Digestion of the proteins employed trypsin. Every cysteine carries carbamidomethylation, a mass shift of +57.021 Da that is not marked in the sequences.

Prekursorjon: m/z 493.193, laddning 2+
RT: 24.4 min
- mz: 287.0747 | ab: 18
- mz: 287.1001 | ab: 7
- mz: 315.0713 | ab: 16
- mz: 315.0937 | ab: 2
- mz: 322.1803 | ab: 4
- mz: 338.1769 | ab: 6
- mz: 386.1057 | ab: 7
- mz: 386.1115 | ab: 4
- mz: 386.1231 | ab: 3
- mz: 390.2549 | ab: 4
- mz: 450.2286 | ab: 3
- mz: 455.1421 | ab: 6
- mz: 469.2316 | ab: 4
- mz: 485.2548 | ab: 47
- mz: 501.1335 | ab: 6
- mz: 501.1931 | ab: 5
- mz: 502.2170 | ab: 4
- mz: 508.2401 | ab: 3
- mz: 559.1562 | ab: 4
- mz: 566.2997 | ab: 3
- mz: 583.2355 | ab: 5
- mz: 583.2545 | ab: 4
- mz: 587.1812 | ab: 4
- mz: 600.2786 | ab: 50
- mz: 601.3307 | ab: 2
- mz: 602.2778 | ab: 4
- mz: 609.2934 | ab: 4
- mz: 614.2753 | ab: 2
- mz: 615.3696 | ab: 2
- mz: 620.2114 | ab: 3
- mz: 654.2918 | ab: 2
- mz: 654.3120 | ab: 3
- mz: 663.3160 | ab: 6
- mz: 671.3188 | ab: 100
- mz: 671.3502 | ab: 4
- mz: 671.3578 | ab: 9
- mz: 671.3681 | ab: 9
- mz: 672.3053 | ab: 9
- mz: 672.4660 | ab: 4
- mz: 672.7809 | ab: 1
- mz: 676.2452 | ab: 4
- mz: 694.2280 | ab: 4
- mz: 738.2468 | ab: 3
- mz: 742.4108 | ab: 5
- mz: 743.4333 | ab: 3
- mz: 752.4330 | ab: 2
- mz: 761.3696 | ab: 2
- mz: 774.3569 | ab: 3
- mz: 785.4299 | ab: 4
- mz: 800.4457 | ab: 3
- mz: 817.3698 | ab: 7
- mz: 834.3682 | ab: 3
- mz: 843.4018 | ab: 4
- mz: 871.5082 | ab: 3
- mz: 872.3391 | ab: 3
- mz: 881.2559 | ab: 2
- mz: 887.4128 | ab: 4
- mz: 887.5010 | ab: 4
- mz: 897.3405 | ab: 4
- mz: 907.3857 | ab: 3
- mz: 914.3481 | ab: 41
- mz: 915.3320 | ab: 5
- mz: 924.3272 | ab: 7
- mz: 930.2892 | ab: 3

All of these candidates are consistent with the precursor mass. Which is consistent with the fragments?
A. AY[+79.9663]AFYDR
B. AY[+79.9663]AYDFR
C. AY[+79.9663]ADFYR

Final answer: C, AY[+79.9663]ADFYR. Matched fragment ions of the b and y series: 5 for A, 5 for B and 8 for C.

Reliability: confident, 99%
Annotation: 671.3188 y5; 600.2786 y4; 485.2548 y3; 914.3481 y6; 287.0747 a2; 315.0713 b2; 338.1769 y2; 501.1335 b4; 386.1115 b3; 583.2545 y4-NH3; 654.2918 y5-NH3